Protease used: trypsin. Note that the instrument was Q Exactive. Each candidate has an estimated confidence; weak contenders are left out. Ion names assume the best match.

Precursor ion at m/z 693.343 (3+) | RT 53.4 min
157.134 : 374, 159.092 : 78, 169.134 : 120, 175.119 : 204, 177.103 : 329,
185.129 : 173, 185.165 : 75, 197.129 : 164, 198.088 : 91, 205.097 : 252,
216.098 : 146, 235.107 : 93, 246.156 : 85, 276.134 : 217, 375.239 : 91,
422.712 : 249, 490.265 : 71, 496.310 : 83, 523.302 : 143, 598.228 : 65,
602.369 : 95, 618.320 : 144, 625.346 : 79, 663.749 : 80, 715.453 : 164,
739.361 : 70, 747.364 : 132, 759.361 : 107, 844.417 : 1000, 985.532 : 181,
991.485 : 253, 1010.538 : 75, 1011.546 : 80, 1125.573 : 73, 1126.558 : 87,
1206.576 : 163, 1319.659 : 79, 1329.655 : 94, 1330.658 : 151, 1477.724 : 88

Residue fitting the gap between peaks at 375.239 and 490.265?
The residue matching the gap of 115.026 is aspartate (D), residue mass 115.027.

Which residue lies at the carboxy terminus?
Arginine, symbol R.

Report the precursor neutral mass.
Multiplying (m/z − 1.00728) by 3 gives a neutral mass of 2077.007 Da.

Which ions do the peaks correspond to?
y1 +R	175.119
y3 +TV	375.239
y4 +D	490.265
y5 +Q	618.320
y6 +E	747.364
y7 +P	844.417
y7++	422.712
y8 +F	991.485
y10 +SQ	1206.576
y11 +L	1319.659
b2 +GF	205.097
b3 +A	276.134
b8	759.361
a2	177.103
internal-PV-CO	169.134
internal-PV	197.129
internal-SQ-H2O	198.088
internal-SQ	216.098

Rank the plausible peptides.
* GFAATDPVLSQFPEQDTVR (almost certain, 99%)
Looks chimeric with: AIAGSAEFGFDSNALEHLAR (3+, m/z 692.68): b2 185.129, y2 246.156, y5 625.346, y9 1010.538, y10 1125.573, y12 1329.655